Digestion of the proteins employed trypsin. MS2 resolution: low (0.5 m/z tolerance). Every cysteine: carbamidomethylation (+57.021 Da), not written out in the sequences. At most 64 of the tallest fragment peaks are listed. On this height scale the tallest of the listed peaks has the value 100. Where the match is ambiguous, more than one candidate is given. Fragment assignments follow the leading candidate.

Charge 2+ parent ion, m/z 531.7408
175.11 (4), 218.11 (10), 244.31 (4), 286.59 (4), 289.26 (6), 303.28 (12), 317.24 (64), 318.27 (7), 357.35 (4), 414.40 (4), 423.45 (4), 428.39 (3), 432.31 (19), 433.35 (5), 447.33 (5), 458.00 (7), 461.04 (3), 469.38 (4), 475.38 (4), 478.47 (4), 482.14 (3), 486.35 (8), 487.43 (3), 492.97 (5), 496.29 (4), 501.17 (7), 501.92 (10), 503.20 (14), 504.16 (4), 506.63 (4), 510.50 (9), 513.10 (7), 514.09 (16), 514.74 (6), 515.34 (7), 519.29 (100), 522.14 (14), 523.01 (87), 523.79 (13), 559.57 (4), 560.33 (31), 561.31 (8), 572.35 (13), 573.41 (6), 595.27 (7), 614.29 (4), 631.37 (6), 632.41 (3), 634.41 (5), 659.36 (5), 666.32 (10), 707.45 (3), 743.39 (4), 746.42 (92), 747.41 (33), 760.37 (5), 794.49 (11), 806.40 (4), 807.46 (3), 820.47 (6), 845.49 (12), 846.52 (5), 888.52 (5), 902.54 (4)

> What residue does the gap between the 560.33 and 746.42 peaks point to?
The observed gap, 186.09, agrees with the residue mass of tryptophan (W), 186.08.

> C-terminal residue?
Arginine, R.

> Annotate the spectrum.
175.11 y1; 303.28 y2; 432.31 y3; 560.33 y4; 746.42 y5; 845.49 y6; 902.54 y7; 218.11 b2; 317.24 b3; 503.20 b4; 631.37 b5; 760.37 b6; 888.52 b7; 614.29 b5-NH3; 743.39 b6-NH3; 289.26 a3; 523.01 p-H2O 2+; 433.35 y3 isotope; 504.16 b4 isotope; 561.31 y4 isotope; 747.41 y5 isotope; 846.52 y6 isotope

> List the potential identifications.
CGVWQEQR, almost certain

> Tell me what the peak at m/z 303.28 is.
The annotation at m/z 303.28 is y2, which stands for the last 2 residues (QR), charge 1+.